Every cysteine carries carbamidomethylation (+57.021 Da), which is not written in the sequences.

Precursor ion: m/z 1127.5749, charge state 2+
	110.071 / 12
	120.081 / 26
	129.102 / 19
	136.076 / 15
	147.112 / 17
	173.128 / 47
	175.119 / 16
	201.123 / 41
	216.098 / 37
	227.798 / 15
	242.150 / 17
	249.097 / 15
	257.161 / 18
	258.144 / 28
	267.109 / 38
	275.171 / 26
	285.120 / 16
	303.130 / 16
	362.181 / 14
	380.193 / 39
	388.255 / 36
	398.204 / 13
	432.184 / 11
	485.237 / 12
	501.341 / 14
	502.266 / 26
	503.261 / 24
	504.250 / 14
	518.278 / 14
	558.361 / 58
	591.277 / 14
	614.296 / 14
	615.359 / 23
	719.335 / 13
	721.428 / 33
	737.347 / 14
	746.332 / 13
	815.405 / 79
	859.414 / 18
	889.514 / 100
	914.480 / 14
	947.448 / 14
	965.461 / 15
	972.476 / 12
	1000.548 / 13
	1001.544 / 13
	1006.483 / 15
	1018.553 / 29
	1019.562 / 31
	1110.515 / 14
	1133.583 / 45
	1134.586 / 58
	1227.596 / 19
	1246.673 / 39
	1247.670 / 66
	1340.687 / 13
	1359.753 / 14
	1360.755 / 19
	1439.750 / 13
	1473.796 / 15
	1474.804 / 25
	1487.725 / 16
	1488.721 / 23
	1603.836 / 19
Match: EHLIDELDYVLVPAEAWNK
How sure: 99%
Alternative assignments: none found
Molecular formula: C104H156N24O32 | Calculated monoisotopic mass: 2253.1317 Da | Explained intensity: 26% | Bond coverage: 9 of 18 | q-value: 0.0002 | Protein: Ubiquitin carboxyl-terminal hydrolase 4 (Usp4, P35123) | Position in protein: 85-103 | Protein's organism: Mus musculus | Measured neutral mass: 2253.135 Da | Order not fixed by the main ion series: E1-H2, I4-E6, L7-D8, Y9-V10, P13-E15, A16-N18
Annotated peaks: y7 = 815.405, b3 = 380.193, b2 = 267.109, b10 = 1227.596, y1-18 = 129.102, y1 = 147.112, Imm-Y = 136.076, b2-18 = 249.097, b8 = 965.461, b6 = 737.347, b9-18 = 1110.515, y4 = 518.278, b8-18 = 947.448, y8 = 914.480, b3-18 = 362.181, b10^2+ = 614.296, b12 = 1439.750, b6-18 = 719.335, b11 = 1340.687, Imm-H = 110.071

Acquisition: Derived from Mus musculus. Protease for the digest: trypsin. Fragmentation was carried out by HCD, with Orbitrap Exploris 480 as the instrument.